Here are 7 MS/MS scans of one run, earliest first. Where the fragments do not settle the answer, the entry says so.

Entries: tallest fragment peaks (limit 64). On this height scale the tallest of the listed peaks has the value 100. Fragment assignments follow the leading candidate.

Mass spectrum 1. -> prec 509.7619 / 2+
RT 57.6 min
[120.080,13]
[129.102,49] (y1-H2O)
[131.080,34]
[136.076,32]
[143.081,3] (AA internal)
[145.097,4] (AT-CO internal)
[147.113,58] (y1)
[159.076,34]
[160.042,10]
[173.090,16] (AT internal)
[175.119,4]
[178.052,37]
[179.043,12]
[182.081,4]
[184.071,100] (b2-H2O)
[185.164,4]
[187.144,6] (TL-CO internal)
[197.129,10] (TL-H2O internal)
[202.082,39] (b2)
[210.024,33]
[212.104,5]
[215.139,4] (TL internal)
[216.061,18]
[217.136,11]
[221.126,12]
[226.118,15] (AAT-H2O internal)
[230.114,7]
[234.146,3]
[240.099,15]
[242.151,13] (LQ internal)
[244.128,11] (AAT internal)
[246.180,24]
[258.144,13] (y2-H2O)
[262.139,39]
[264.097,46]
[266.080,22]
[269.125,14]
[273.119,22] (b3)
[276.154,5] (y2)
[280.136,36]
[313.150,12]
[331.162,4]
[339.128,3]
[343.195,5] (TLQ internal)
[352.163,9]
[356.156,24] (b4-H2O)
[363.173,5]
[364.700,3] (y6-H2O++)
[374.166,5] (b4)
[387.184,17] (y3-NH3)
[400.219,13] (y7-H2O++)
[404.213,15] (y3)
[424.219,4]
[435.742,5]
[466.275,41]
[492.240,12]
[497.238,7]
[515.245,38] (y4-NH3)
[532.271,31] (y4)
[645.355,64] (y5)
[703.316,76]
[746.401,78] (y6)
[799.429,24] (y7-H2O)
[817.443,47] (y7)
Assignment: [+43.0058]-SAATLQQEK
Match probability: 0.85
Lower-ranked matches: n/a
Precursor error: +0.2 ppm; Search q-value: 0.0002; Observed mass: 1017.509 Da; Residues the ladder does not order: S1-A2

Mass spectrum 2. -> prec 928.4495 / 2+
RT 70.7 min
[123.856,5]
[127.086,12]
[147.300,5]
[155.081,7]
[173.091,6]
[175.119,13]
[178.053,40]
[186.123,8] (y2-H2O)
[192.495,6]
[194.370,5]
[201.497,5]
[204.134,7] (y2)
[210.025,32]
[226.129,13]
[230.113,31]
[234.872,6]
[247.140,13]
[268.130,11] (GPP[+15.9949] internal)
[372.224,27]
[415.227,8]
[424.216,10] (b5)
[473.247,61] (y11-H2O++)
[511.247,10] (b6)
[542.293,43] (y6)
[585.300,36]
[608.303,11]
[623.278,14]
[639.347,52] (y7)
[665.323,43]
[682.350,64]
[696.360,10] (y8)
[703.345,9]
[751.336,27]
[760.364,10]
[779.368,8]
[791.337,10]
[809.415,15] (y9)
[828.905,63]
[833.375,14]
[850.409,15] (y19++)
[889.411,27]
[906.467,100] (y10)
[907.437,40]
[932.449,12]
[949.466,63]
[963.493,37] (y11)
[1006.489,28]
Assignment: VGPP[+15.9949]GSNGNPGPP[+15.9949]GPPGPSGK
Match probability: 0.55
Lower-ranked matches: VGPPGSNGNP[+15.9949]GPP[+15.9949]GPPGPSGK 0.10
Positional isomers that this scan does not fully resolve.
Observed mass: 1854.884 Da

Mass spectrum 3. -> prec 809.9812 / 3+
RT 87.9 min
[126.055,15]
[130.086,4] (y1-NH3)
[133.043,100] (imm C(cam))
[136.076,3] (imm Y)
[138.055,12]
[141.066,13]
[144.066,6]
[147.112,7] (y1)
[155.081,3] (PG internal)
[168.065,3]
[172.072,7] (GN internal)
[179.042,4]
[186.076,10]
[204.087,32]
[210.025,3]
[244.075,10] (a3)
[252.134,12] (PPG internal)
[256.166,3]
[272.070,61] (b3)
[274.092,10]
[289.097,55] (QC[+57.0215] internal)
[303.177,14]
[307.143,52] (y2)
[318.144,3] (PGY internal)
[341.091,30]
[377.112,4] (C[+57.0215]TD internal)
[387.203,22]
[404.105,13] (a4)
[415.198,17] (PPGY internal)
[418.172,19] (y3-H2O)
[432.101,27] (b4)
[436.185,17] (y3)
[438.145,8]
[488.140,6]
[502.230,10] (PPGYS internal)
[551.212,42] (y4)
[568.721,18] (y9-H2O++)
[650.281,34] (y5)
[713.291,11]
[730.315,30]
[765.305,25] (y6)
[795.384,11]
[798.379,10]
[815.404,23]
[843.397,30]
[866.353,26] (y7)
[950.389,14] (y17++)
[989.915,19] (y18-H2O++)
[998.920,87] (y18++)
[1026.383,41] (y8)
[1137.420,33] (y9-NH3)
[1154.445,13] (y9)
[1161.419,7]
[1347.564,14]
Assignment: C[+39.9949]GAC[+57.0215]PPGYSGNGIQC[+57.0215]TDVDEC[+57.0215]K
Match probability: 0.70
Lower-ranked matches: n/a
Observed mass: 2426.922 Da

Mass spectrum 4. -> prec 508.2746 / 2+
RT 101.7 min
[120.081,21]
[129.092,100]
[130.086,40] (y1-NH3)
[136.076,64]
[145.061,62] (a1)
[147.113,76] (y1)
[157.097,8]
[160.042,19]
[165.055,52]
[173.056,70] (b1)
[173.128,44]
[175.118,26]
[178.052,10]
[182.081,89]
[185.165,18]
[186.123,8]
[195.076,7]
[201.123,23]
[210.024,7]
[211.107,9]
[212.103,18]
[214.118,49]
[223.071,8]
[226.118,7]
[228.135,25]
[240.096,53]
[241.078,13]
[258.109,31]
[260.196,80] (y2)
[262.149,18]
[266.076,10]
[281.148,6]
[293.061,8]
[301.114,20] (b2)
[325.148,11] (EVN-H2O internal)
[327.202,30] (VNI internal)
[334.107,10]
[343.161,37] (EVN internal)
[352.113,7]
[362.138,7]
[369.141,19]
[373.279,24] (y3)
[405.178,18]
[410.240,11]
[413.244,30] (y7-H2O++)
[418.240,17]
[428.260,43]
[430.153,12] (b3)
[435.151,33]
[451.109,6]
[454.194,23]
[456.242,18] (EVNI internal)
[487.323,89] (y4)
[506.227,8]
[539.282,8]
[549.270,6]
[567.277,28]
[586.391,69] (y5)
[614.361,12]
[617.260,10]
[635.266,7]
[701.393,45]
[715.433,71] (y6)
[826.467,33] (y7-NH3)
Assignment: [+43.0058]-EQEVNILK
Match probability: 0.90
Lower-ranked matches: n/a
Precursor error: +0.1 ppm; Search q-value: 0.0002; Observed mass: 1014.535 Da; Residues the ladder does not order: none

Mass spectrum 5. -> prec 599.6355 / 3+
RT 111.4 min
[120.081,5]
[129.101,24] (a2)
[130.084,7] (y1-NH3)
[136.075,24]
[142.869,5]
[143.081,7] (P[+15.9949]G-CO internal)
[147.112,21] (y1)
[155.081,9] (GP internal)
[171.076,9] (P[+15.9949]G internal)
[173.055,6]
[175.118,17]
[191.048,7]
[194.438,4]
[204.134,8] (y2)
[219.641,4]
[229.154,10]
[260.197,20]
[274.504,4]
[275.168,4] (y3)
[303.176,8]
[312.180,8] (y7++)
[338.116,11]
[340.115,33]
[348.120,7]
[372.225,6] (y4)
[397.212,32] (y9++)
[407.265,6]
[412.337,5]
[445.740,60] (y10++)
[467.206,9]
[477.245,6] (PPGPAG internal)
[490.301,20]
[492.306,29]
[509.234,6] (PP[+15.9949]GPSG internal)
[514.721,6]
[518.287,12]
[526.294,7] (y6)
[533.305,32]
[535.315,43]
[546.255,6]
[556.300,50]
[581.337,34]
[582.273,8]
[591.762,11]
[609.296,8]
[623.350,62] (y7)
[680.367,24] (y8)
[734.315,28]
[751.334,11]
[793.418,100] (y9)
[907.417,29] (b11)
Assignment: VGPP[+15.9949]GPSGNAGPP[+15.9949]GPPGPAGK
Match probability: 0.35
Lower-ranked matches: n/a
Observed mass: 1795.885 Da

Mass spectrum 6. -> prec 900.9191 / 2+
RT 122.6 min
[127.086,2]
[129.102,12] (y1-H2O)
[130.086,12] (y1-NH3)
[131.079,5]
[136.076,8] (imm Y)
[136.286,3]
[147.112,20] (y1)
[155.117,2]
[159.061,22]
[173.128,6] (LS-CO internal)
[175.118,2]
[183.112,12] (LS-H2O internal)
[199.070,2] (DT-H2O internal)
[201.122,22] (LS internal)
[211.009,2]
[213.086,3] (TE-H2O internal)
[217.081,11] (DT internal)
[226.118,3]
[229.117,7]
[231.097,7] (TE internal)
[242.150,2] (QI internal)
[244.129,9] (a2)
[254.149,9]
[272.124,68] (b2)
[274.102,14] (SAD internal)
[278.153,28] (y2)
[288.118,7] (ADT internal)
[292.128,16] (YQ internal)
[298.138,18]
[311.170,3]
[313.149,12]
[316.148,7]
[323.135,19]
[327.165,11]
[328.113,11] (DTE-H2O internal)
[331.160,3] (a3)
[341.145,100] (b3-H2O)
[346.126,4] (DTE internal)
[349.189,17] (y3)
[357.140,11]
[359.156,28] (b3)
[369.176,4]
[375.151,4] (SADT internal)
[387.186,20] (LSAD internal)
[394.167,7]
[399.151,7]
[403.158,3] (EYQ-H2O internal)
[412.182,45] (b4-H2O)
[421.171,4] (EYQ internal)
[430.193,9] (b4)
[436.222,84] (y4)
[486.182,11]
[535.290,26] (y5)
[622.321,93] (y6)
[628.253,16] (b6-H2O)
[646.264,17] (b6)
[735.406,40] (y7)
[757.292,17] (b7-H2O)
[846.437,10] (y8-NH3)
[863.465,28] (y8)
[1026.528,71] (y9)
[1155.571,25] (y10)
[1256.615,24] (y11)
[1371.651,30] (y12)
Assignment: [+43.0058]-DLSADTEYQISVSAMK
Match probability: 0.85
Lower-ranked matches: n/a
Precursor error: -0.6 ppm; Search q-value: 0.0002; Observed mass: 1799.824 Da; Residues the ladder does not order: D1-L2

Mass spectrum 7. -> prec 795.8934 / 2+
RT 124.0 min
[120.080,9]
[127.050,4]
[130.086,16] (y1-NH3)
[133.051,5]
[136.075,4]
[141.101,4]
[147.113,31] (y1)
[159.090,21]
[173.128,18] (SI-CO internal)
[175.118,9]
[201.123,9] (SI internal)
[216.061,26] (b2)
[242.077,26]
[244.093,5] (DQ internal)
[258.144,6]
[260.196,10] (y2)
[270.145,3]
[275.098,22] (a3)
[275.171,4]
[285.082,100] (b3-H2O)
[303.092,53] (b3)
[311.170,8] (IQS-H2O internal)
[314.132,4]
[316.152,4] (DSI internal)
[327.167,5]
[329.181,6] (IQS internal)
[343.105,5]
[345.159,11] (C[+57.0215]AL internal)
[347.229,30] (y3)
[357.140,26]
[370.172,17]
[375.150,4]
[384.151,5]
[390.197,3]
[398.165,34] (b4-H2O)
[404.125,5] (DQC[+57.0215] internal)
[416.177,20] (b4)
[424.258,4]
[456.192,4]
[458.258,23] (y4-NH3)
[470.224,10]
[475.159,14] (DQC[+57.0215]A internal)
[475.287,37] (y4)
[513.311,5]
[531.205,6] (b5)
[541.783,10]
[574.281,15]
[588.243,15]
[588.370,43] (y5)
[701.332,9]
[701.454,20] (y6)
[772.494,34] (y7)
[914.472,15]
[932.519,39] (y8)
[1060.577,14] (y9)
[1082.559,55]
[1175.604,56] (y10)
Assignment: [+43.0058]-GDSIDQC[+57.0215]ALIQSIK
Match probability: 0.90
Lower-ranked matches: n/a
Precursor error: +0.2 ppm; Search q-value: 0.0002; Observed mass: 1589.772 Da; Residues the ladder does not order: G1-D2

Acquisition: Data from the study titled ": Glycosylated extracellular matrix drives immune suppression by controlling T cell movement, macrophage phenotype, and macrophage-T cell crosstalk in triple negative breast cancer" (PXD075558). The sample was prepared from Homo sapiens. Protein cleavage by trypsin. MS/MS acquired on Q Exactive.